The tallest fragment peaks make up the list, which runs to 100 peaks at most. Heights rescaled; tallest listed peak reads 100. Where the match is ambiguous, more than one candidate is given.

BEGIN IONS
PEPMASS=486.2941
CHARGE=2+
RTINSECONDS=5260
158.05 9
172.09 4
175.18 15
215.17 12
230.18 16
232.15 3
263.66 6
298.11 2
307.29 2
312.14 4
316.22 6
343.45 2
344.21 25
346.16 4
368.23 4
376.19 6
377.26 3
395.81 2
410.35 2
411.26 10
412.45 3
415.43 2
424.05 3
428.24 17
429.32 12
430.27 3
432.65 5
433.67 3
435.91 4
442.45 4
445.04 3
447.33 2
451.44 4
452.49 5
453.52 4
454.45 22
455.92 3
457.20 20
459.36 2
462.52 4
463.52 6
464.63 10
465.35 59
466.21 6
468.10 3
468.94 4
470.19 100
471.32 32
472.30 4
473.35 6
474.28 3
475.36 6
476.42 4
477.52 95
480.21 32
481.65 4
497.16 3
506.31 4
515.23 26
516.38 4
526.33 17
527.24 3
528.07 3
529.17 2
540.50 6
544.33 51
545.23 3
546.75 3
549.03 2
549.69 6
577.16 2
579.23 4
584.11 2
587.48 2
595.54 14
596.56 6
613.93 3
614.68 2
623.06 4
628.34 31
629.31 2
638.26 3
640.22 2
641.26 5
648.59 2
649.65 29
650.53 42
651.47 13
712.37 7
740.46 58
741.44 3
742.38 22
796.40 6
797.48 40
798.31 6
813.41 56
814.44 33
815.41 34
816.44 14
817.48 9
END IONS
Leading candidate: [+229.1629]-NLSPVGR
Confidence: 0.99
Formula: C39[13C]4H75N12[15N]O12
Theoretical neutral mass: 970.5763 Da
Error: -2.7 ppm
Backbone bonds with an ion: 5 of 6
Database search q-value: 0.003
Stretches of unproven order: P4-V5
What each peak is: 158.05 = y1-NH3+, 175.18 = y1+, 232.15 = y2+, 316.22 = a1+, 344.21 = b1+, 411.26 = y4-NH3+, 412.45 = y4-NH3+ isotope, 428.24 = y4+, 457.20 = b2+, 477.52 = parent-H2O++, 515.23 = y5+, 526.33 = b3-H2O+, 544.33 = b3+, 545.23 = b3+ isotope, 628.34 = y6+, 629.31 = y6+ isotope, 740.46 = b5+, 741.44 = b5+ isotope, 797.48 = b6+, 798.31 = b6+ isotope

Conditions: The origin of the sample is Rattus norvegicus. Experimental condition: strain: Han Wistar (RjHan:WI); time: 12 weeks on diet; diet: CDAA and CSAA animals mixed in one TMT plex. Digestion enzyme: trypsin. The fragmentation method was CID, and the measurements were made on Orbitrap Fusion Lumos. MS2 resolution: low (0.5 m/z tolerance).